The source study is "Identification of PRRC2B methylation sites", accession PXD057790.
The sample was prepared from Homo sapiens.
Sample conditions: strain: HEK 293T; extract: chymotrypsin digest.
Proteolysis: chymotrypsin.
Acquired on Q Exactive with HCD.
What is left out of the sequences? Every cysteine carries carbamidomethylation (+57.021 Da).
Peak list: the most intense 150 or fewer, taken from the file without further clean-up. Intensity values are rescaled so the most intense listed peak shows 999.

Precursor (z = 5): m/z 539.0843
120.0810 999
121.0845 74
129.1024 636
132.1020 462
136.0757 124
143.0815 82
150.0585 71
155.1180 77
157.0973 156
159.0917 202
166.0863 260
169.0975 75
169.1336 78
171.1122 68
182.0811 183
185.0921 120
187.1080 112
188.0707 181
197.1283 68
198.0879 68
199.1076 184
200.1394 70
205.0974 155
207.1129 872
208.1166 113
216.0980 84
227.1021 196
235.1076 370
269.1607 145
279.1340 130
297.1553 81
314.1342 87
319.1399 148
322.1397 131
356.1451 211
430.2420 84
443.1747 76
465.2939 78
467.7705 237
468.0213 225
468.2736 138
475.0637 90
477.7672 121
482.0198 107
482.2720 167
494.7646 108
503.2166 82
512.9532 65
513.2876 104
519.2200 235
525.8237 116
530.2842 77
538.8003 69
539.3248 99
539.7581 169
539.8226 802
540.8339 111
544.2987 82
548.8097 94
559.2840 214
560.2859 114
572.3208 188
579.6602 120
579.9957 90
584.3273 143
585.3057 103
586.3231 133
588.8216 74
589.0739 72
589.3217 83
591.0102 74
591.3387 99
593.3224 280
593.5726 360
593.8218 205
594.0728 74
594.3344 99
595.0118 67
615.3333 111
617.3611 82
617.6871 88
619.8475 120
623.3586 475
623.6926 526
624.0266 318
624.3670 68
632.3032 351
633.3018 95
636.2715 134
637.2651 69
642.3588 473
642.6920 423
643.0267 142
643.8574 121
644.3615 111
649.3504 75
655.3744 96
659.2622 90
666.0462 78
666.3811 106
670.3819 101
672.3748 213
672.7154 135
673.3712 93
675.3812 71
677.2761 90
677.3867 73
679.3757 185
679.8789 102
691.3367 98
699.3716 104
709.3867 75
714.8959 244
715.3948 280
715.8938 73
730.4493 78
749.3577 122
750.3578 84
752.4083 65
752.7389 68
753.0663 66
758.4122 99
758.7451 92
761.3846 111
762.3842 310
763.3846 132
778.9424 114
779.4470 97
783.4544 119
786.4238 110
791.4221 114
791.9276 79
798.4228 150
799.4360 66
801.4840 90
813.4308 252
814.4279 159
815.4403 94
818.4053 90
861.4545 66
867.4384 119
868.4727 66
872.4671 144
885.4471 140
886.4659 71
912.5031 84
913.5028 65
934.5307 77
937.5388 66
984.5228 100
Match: SFSPEEFPTLKAAGGQDKAGKEKGVL 99%
Mods: none
Theoretical neutral mass: 2690.3915 Da
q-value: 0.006
Taxon: Homo sapiens
Measured neutral mass: 2690.385 Da
Residues whose order the peaks leave open: S1-F2, T9-L10, G14-D17, G20-V25
Assignments:
132.1020: y(1)+
730.4493: y(7)+
801.4840: y(8)+
465.2939: y(9)++
643.8574: y(13)++
679.3757: y(14)++
714.8959: y(15)++
778.9424: y(16)++
591.0102: y(18)+++
934.5307: y(19)++
623.3586: y(19)+++
672.3748: y(20)+++
715.3948: y(21)+++
758.4122: y(22)+++
235.1076: b(2)+
322.1397: b(3)+
677.2761: b(6)+
659.2622: b(6)-H2O+
207.1129: a(2)+
314.1342: int(SPE)
356.1451: int(PEE)
443.1747: int(SPEE)
503.2166: int(PEEF)
120.0810: Imm-F
121.0845: Imm-F M+1
208.1166: a(2)+ M+1
623.6926: y(19)+++ M+1
624.0266: y(19)+++ M+2
644.3615: y(13)++ M+1
672.7154: y(20)+++ M+1
679.8789: y(14)++ M+1
758.7451: y(22)+++ M+1
779.4470: y(16)++ M+1